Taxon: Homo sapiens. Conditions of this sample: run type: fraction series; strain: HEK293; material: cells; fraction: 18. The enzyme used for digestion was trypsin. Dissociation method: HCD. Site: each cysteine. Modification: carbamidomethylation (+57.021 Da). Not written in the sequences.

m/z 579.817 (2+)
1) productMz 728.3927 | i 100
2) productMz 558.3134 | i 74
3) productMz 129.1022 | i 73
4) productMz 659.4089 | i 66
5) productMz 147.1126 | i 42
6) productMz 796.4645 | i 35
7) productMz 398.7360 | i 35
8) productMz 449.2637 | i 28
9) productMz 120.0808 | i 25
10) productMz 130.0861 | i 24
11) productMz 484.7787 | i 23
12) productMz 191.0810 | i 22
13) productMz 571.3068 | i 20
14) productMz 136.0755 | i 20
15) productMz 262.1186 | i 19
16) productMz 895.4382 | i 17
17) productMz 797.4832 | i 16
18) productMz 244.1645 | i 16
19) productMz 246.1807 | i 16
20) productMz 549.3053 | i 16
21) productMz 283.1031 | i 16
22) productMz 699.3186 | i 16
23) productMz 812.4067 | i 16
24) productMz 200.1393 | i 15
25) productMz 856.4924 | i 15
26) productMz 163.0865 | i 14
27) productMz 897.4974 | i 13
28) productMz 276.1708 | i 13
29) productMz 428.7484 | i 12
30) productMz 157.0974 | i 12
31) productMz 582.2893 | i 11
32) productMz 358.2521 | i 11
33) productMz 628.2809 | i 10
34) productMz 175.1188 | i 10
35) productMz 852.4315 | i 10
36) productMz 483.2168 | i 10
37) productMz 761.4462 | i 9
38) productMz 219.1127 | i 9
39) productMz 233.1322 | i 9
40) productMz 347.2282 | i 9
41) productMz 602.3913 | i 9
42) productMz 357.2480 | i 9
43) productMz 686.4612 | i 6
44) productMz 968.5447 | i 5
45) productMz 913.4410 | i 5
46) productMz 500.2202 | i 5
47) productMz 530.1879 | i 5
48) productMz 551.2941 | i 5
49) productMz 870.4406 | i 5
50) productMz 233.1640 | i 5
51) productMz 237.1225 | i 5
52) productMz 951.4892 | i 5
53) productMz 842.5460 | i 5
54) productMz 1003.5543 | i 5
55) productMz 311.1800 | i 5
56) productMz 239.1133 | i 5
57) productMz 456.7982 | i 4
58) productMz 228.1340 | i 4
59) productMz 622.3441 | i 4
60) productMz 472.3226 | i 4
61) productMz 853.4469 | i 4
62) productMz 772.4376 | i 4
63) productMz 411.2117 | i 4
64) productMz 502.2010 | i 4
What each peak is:
- 147.1126: y1 +K
- 246.1807: y2 +V
- 347.2282: y3 +T
- 602.3913: y6 +AAL
- 659.4089: y7 +G
- 796.4645: y8 +H
- 398.7360: y8 2+
- 449.2637: y9 2+ +T
- 968.5447: y10 +A
- 484.7787: y10 2+
- 191.0810: b1 +[Carbamyl]-F
- 262.1186: b2 +A
- 500.2202: b4 +TH
- 628.2809: b6 +GA
- 699.3186: b7 +A
- 812.4067: b8 +L
- 913.4410: b9 +T
- 129.1022: y1-H2O
- 130.0861: y1-NH3
- 895.4382: b9-H2O
- 163.0865: a1
- 571.3068: precursor-NH3 2+
- 239.1133: int TH
- 120.0808: immonium F
Peptide: [Carbamyl]-FATHGAALTVK (99%)
PTMs: carbamylation on the N-terminus
Theoretical neutral mass: 1157.6193 Da
Share of listed intensity explained: 51%
Cleavages seen: 10 of 10
Organism: Homo sapiens
Order not shown by the fragments: none